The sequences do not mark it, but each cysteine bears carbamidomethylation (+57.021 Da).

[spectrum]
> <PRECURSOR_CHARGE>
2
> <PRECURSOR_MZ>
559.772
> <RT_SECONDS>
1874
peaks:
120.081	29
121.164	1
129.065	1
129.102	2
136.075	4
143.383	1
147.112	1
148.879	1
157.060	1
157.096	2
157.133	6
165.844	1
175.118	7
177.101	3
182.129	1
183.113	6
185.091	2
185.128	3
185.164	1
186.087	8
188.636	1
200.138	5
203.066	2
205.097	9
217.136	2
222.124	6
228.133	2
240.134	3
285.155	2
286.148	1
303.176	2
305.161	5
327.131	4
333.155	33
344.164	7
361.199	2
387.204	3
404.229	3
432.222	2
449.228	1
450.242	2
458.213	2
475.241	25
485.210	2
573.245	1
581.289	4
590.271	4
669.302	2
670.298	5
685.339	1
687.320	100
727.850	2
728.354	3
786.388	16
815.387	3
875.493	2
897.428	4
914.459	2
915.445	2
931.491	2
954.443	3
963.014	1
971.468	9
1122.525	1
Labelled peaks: 175.12 [y(1)]; 361.20 [y(2)]; 475.24 [y(3)]; 590.27 [y(4)]; 687.32 [y(5)]; 344.16 [y(5)^2]; 786.39 [y(6)]; 971.47 [y(8)]; 205.10 [b(2)]; 333.16 [b(3)]; 432.22 [b(4)]; 458.21 [y(3)-17]; 573.25 [y(4)-17]; 670.30 [y(5)-17]; 897.43 [y(7)-17]; 954.44 [y(8)-17]; 177.10 [a(2)]; 305.16 [a(3)]; 404.23 [a(4)]; 186.09 [int. GQ]; 200.14 [int. QV-28]; 228.13 [int. QV]; 285.16 [int. GQV]; 327.13 [int. PDN]; 120.08 [imm(F)]
What it could be:
#1 FGQVPDNWR (prob. 99%)
Elemental formula: C51H71N15O14 | Matched intensity: 77% | Cleavages seen: 8 of 8 | Measured neutral mass: 1117.529 Da | Specificity: one end was not made by the enzyme

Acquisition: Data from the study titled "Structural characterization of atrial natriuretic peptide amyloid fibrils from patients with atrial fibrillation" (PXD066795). Taxonomy: Homo sapiens. Amyloid fibrils of atrial natriuretic peptide were extracted from atrial tissue of patients with atrial fibrillation and isolated atrial amyloidosis and characterised structurally. Shotgun label-free proteomics of the fibril water extracts from two patients was used to identify the fibril protein content. Water-extracted fibrils solubilised in 8 M urea, reduced with DTE, alkylated with iodoacetamide, trypsin digested, C18 tip desalted; label-free shotgun nano-LC-ESI-MS/MS on Q Exactive HF. Recorded for this sample: material: atrial amyloid fibril water extract; clinical group: atrial fibrillation with isolated atrial amyloidosis; extract: water extract of fibrils, trypsin digest. The proteins underwent trypsin digestion. MS/MS on Q Exactive HF, fragmentation by HCD.